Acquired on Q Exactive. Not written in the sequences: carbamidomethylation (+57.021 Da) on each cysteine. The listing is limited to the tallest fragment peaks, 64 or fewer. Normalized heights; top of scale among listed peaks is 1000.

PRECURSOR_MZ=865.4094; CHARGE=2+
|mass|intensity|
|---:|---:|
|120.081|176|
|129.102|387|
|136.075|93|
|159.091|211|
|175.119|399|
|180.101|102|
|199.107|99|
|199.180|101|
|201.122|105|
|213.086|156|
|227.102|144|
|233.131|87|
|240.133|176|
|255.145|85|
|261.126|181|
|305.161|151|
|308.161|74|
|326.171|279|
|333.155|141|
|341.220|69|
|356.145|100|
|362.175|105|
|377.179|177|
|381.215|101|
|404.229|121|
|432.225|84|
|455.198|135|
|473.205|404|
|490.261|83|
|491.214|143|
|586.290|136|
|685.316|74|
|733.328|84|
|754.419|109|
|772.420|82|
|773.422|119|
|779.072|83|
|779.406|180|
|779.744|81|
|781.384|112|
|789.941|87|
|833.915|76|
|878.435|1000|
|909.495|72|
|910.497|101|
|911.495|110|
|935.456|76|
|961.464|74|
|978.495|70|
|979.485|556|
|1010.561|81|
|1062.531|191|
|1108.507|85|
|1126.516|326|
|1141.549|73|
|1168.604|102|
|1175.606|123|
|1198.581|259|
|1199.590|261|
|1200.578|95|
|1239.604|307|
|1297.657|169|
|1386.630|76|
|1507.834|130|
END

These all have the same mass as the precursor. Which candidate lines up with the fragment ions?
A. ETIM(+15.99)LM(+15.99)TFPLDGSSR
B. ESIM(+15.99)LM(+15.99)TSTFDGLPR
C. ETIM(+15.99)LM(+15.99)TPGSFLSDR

Option: C; peptide: ETIM(+15.99)LM(+15.99)TPGSFLSDR. Matched b and y ions stand at 8 for A, 1 for B and 10 for C.

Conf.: 99%
Fragment assignments:
mz,ion
878.435,y8
979.485,y9
473.205,b4-18
175.119,y1
1126.516,y10
1239.604,y11
326.171,b3-18
1062.531,y10-64
261.126,internal IM(+15.99)
377.179,y3
120.081,Imm-F
213.086,b2-18
491.214,b4
586.290,b5-18
1175.606,y11-64
781.384,y7
201.122,internal LS
362.175,internal TIM(+15.99)
199.107,internal TP
233.131,internal IM(+15.99)-28
1108.507,y10-18
733.328,b6-18
490.261,y4
1386.630,y12
685.316,y12-17^2+
961.464,y9-18